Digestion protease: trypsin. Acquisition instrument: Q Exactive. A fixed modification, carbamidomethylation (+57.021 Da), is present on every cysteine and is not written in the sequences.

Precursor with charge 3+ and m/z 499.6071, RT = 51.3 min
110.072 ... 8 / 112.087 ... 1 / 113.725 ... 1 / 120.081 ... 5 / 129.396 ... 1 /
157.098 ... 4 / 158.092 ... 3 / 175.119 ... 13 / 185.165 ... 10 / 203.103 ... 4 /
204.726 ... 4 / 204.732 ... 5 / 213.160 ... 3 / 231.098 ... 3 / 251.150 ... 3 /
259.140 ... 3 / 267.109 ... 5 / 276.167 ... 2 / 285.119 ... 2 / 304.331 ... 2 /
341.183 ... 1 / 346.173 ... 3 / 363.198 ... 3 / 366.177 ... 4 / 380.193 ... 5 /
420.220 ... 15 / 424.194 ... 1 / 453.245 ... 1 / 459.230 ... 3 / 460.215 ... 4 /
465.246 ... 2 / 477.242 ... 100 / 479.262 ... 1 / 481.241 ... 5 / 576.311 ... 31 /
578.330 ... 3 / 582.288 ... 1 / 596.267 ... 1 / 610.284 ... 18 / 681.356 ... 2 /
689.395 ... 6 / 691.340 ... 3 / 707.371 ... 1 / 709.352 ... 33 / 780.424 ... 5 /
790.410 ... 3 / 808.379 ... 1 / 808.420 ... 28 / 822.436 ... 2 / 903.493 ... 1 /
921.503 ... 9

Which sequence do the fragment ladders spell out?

Precursor (3+) at m/z 499.6071: neutral mass 1495.799 Da.

y ladder, read from the C-terminal end, beginning with water plus a proton (19.018):
y1 175.119: +156.101 = R
y2 276.167: +101.048 = T
y3 363.198: +87.031 = S
y4 420.220: +57.022 = G
y5 477.242: +57.022 = G
y6 576.311: +99.069 = V
y7 689.395: +113.084 = L/I
Step from the final y ion to the whole peptide (MH+): 807.41 = residues not identified by this step

b ladder, starting at 1.007 for a proton, read from the N-terminus:
b2 231.098: +230.091 = a mass that would fit E + T, or M + V
b4 481.241: +250.143 = a mass that would fit H + L/I
b5 610.284: +129.043 = E
b6 709.352: +99.068 = V
b7 808.420: +99.068 = V
b8 921.503: +113.083 = L/I

These singly charged ions give only part of the sequence: [230.091][250.143]EVVLVGGSTR. Any L could be I.

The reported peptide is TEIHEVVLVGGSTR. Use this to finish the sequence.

230.091 = TE (calculated 230.090)
250.143 = IH (calculated 250.143)
Peptide mass: 1495.799 Da (calculated).

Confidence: 99%
Peak identities:
ion	m/z
H immonium	110.072
R-NH3 immonium	112.087
VG internal	157.098
y1-NH3+	158.092
y1+	175.119
VL-CO internal	185.165
a2+	203.103
VL internal	213.160
b2+	231.098
IH internal	251.150
y2-NH3+	259.140
HE internal	267.109
y2+	276.167
y3-NH3+	346.173
y3+	363.198
HEV internal	366.177
EIH internal	380.193
y4+	420.220
a4+	453.245
y5-H2O+	459.230
y5-NH3+	460.215
HEVV internal	465.246
y5+	477.242
IHEV internal	479.262
b4+	481.241
y6+	576.311
a5+	582.288
b5+	610.284
a6+	681.356
y7+	689.395
b6-H2O+	691.340
b6+	709.352
a7+	780.424
b7-H2O+	790.410
b7+	808.420
b8-H2O+	903.493
b8+	921.503